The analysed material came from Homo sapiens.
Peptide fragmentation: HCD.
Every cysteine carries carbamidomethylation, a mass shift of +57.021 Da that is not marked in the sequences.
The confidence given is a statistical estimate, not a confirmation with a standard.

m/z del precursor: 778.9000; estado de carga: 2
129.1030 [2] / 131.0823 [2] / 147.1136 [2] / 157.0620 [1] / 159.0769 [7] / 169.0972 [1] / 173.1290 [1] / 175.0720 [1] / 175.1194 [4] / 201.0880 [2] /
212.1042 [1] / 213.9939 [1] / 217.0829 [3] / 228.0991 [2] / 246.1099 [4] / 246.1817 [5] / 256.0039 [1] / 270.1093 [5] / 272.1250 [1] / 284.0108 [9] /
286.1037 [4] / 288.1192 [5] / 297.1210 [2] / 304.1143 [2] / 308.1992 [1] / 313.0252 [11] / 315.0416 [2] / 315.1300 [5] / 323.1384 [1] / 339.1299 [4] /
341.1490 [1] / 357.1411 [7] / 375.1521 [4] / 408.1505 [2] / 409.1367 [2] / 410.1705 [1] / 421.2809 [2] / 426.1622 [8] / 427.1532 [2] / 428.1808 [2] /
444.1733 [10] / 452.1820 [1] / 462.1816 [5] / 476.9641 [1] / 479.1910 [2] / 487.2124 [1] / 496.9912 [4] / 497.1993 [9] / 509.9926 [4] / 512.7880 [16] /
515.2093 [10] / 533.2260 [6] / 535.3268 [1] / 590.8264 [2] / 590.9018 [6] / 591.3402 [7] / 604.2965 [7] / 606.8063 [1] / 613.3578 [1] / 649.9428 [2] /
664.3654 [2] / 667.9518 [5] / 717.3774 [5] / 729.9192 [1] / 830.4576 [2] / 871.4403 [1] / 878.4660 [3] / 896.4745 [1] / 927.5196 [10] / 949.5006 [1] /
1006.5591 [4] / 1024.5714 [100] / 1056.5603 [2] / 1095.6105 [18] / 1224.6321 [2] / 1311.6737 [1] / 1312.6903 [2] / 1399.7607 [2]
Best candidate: SASSEAPPLINEDVK [99%]
Elemental formula: C66H109N17O26
Calculated mass: 1555.7730 Da
Precursor mass error: +8.0 ppm
Share of listed intensity explained: 68%
Bonds covered: 11 of 14
Protein match: Dolichyl-diphosphooligosaccharide--protein glycosyltransferase subunit 1 (RPN1, P04843)
Location: 23-37
Species: Homo sapiens
Precursor neutral mass: 1555.785 Da
Interpreted peaks: 129.1030: y1-H2O, 131.0823: a2, 147.1136: y1, 157.0620: internal-SS-H2O, 159.0769: b2, 169.0972: internal-AP, 175.0720: internal-SS, 201.0880: internal-EA, 217.0829: internal-SE, 228.0991: b3-H2O, 246.1099: b3, 246.1817: y2, 270.1093: internal-SEA-H2O, 286.1037: internal-SSE-H2O, 288.1192: internal-SEA, 304.1143: internal-SSE, 308.1992: internal-PPL, 315.1300: b4-H2O, 375.1521: internal-ASSE, 421.2809: internal-PPLI, 444.1733: b5-H2O, 462.1816: b5, 512.7880: y9^2, 515.2093: b6-H2O, 533.2260: b6, 535.3268: internal-PPLIN, 604.2965: y5, 664.3654: internal-PPLINE, 717.3774: y6, 830.4576: y7, 927.5196: y8, 1006.5591: y9-H2O, 1024.5714: y9, 1095.6105: y10, 1224.6321: y11, 1311.6737: y12